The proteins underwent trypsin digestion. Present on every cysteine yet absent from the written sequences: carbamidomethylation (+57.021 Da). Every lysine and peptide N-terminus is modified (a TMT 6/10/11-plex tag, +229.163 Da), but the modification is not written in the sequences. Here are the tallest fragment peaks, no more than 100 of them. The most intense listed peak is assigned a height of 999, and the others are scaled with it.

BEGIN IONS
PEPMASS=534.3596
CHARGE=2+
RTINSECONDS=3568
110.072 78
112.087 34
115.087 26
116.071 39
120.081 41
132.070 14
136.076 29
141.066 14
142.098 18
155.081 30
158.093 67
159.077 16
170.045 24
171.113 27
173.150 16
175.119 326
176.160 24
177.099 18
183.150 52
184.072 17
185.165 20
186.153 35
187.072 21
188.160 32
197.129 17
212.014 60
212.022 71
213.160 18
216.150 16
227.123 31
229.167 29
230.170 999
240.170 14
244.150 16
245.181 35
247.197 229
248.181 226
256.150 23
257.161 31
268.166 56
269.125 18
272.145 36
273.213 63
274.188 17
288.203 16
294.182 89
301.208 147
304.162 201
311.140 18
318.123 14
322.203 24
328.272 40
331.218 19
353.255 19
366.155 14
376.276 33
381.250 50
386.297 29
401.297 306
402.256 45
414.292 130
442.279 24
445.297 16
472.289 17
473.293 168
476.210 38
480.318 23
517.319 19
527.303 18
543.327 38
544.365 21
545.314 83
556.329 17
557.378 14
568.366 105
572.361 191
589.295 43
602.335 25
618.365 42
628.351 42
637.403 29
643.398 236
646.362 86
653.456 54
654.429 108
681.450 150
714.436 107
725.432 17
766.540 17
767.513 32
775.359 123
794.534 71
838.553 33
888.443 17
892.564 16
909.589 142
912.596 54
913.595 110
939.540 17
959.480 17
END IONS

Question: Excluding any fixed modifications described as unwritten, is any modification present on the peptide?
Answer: No, none.

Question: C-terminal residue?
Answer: The residue is arginine (R).

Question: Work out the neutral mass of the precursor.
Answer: The m/z less the proton mass (1.00728), all multiplied by 2, is 1066.705 Da.

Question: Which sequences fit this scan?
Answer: ALPGLLVR (confidence 0.99)

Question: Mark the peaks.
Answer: 112.09 imm R-NH3, 158.09 y1-NH3, 175.12 y1, 230.17 cleaved tag, 257.16 y2-NH3, 268.17 int. LPG, 273.21 a1, 274.19 y2, 301.21 b1, 381.25 int. LPGL, 386.30 a2, 414.29 b2, 480.32 int. PGLLV, 557.38 y5, 568.37 b4, 637.40 y6-NH3, 653.46 a5, 654.43 y6, 681.45 b5, 766.54 a6, 767.51 y7, 794.53 b6

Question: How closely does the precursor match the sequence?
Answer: The theoretical m/z is 534.3606, which gives an error of -1.8 ppm.

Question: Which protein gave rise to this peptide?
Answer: Sulfite reductase [ferredoxin] (sir, P30008), residues 462 to 469 (other genes whose proteins hold it: 1).

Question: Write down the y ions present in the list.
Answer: y1, y2, y5, y6 and y7.